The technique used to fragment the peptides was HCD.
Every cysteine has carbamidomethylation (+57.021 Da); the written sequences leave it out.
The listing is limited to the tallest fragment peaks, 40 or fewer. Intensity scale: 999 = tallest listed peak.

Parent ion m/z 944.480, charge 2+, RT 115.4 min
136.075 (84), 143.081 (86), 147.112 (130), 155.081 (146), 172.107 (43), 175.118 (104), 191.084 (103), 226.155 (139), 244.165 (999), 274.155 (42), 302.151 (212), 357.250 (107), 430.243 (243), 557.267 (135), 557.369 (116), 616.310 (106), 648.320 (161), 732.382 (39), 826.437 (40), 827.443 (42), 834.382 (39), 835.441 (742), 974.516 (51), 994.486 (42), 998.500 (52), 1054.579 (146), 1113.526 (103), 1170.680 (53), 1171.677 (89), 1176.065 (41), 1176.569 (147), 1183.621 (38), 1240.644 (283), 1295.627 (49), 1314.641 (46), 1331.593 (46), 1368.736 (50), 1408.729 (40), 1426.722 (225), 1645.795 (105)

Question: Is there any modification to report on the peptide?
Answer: Modifications to report: none.

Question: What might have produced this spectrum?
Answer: SMPGFKGEGPEVDVTLPK 99%

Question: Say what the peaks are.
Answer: y2 244.165 | y16++ 835.441 | y12 1240.644 | int PGFK 430.243 | int PGF 302.151 | b6 648.320 | y10 1054.579 | int PG 155.081 | y2-H2O 226.155 | y1 147.112 | y5 557.369 | y3 357.250 | int PGFKGE 616.310 | a2 191.084 | y13 1368.736 | b13 1331.593 | y16-H2O++ 826.437 | b8 834.382 | y11 1183.621

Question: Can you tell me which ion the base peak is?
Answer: That peak, m/z 244.165, is y2: the last 2 residues (PK), charge 1+.

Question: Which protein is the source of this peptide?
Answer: Neuroblast differentiation-associated protein AHNAK (AHNAK, Q09666), residues 3611 to 3628.

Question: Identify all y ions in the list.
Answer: y1, y2, y3, y5, y10, y11, y12, y13 and y16.

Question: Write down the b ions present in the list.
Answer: b6, b8 and b13.